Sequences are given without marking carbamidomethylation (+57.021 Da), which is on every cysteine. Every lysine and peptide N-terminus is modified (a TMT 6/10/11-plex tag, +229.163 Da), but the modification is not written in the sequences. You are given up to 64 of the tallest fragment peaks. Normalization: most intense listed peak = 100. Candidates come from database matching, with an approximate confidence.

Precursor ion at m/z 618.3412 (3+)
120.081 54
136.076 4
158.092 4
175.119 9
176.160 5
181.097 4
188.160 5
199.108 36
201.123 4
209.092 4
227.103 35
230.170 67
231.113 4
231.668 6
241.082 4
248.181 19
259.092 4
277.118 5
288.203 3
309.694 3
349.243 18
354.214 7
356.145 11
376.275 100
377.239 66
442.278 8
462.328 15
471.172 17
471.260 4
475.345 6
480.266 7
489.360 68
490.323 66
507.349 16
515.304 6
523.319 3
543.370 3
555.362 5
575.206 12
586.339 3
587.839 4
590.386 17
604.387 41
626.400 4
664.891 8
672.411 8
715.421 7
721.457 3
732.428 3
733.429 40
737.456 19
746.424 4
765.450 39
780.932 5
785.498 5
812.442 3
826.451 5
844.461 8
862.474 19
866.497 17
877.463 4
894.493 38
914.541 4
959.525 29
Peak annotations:
376.275 → y(1) +K
489.360 → y(2) +I
604.387 → y(3) +D
733.429 → y(4) +E
862.474 → y(5) +E
959.525 → y(6) +P
480.266 → y(6)²⁺
377.239 → b(1) +F
490.323 → b(2) +I
765.450 → b(4) +QF
894.493 → b(5) +E
715.421 → y(4)-H2O
844.461 → y(5)-H2O
471.260 → y(6)-H2O²⁺
877.463 → b(5)-NH3
349.243 → a(1)
462.328 → a(2)
590.386 → a(3)
737.456 → a(4)
866.497 → a(5)
199.108 → internal-EP-CO
209.092 → internal-EP-H2O
227.103 → internal-EP
241.082 → internal-EE-H2O
259.092 → internal-EE
277.118 → internal-FE
356.145 → internal-EPE
471.172 → internal-PEED
120.081 → immonium F
230.170 → whole tag
Ranking:
1) FIQFEPEEDIK - 99%
Modifications: only the fixed ones | Elemental formula: C81[13C]8H135N15[15N]2O25 | Calculated mass: 1852.0024 Da | Intensity explained: 81% | Cleavages seen: 9 of 10 | From protein: Ufm1-specific protease 2 (UFSP2, Q9NUQ7) | Residues: 87-97 | Taxon: Homo sapiens | Order taken from the database: Q3-F4

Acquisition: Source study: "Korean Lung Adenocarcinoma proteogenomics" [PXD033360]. Taxon: Homo sapiens. Conditions of this sample: material: lung tissue; clinical group: never-smoker lung adenocarcinoma without EGFR or ALK alteration; extract: tryptic peptides, high-pH reversed-phase fraction, global proteome; fraction: 17. Proteolysis: trypsin. The measurements used Q Exactive as the mass spectrometer and HCD for fragmentation.